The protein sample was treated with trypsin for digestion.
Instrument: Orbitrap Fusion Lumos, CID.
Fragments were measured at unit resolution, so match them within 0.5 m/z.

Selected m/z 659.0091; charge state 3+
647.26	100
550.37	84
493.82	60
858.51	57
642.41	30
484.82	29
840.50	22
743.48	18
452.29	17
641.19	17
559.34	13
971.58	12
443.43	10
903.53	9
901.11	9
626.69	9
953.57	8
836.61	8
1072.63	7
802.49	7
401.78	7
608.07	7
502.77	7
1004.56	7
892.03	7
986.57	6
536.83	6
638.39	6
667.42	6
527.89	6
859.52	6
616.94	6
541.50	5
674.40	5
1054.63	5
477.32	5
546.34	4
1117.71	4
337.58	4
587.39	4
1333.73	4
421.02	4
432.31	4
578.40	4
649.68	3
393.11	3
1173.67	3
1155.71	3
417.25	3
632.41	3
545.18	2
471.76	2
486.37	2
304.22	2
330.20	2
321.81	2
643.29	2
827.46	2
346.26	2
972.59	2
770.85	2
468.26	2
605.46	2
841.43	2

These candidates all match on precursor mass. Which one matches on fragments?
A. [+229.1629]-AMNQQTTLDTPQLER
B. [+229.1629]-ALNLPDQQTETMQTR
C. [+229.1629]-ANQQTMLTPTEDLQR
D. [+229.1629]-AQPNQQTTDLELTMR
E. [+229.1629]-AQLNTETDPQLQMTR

A fits best. b and y ions with a match: 21 for A, 3 for B, 6 for C, 1 for D and 1 for E.

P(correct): 99%
Annotation: y2 (304.22), y3 (417.25), y5 (642.41), y5++ (321.81), y6 (743.48), y7 (858.51), y8 (971.58), y8++ (486.37), y9 (1072.63), y9++ (536.83), y10 (1173.67), y10++ (587.39), b2 (432.31), b3 (546.34), b4 (674.40), b5 (802.49), b6 (903.53), b6++ (452.29), b7 (1004.56), b7++ (502.77), b8 (1117.71), b8++ (559.34), b9++ (616.94), b10 (1333.73), b10++ (667.42), b13++ (836.61), b14++ (901.11), y7-H2O (840.50), y8-H2O (953.57), y9-H2O (1054.63), y9-H2O++ (527.89), y10-H2O (1155.71), b7-H2O (986.57), b7-H2O++ (493.82), b8-H2O++ (550.37), b13-H2O++ (827.46), b14-H2O++ (892.03), y5 M+1 (643.29), y7-H2O M+1 (841.43), y7 M+1 (859.52), y8 M+1 (972.59)